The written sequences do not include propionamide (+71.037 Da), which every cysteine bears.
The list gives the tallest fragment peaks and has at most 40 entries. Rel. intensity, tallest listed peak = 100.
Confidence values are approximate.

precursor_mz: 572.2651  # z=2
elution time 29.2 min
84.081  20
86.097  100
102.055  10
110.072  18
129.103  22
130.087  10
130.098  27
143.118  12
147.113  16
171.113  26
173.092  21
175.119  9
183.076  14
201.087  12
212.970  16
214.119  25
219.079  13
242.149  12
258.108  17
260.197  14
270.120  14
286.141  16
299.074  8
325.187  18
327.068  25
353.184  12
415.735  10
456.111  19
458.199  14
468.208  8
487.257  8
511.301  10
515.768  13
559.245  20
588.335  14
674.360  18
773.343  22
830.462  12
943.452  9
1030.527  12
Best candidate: EAGLDVTTSHN
Estimated probability: 0.99
Alternative assignments: none close
Modifications: none; Elemental formula: C46H74N14O20; Intensity explained: 51%; Bond coverage: 6 of 10; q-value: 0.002; Source protein: D-3-phosphoglycerate dehydrogenase (PHGDH, Q5EAD2); Cleavage: one end was not made by the enzyme
Peak identities:
86.097  Imm-L/I
102.055  a1
110.072  Imm-H
143.118  GL-CO internal
171.113  GL internal
173.092  a2
183.076  b2-H2O
201.087  b2
242.149  AGL internal
258.108  b3
270.120  y2
286.141  GLD internal
353.184  b4-H2O
458.199  y4
468.208  b5-H2O
559.245  y5
773.343  y7
943.452  y9

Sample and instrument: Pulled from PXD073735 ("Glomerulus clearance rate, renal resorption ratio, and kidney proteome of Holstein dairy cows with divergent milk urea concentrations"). The sample was obtained from Bos taurus. Sample conditions: strain: German Holstein; material: kidney cortex and medulla; medium: total mixed ration, 15% crude protein. Digested with trypsin. Acquisition instrument: Q Exactive HF.